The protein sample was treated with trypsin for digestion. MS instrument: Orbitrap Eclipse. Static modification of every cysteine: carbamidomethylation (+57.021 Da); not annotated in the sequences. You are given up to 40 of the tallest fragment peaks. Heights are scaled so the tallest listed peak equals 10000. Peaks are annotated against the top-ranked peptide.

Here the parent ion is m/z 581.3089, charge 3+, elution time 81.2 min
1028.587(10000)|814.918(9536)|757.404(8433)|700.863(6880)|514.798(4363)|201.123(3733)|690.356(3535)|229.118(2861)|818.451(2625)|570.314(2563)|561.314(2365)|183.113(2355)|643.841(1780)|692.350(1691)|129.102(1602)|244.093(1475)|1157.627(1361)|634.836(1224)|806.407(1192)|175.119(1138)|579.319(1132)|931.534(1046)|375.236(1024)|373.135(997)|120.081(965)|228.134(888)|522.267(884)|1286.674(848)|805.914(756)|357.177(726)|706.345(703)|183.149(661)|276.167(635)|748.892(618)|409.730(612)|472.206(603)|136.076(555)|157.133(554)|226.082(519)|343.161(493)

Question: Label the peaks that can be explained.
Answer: 175.119 y1 +R, 276.167 y2 +T, 375.236 y3 +V, 561.314 y4 +W, 690.356 y5 +E, 818.451 y6 +K, 409.730 y6²⁺, 931.534 y7 +L, 1028.587 y8 +P, 514.798 y8²⁺, 1157.627 y9 +E, 579.319 y9²⁺, 1286.674 y10 +E, 643.841 y10²⁺, 700.863 y11²⁺ +N, 757.404 y12²⁺ +L, 814.918 y13²⁺ +D, 229.118 b2 +LD, 570.314 y9-H2O²⁺, 634.836 y10-H2O²⁺, 692.350 y11-NH3²⁺, 748.892 y12-NH3²⁺, 805.914 y13-H2O²⁺, 806.407 y13-NH3²⁺, 201.123 a2, 226.082 int NE-H2O, 228.134 int LN, 244.093 int NE, 343.161 int DLN, 357.177 int LNE, 373.135 int NEE, 472.206 int DLNE

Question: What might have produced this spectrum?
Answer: LDLNEEPLKEWVTR
Chance of being right: 0.99
Other contenders: none

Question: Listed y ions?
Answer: y1, y2, y3, y4, y5, y6, y7, y8, y9, y10, y11, y12 and y13.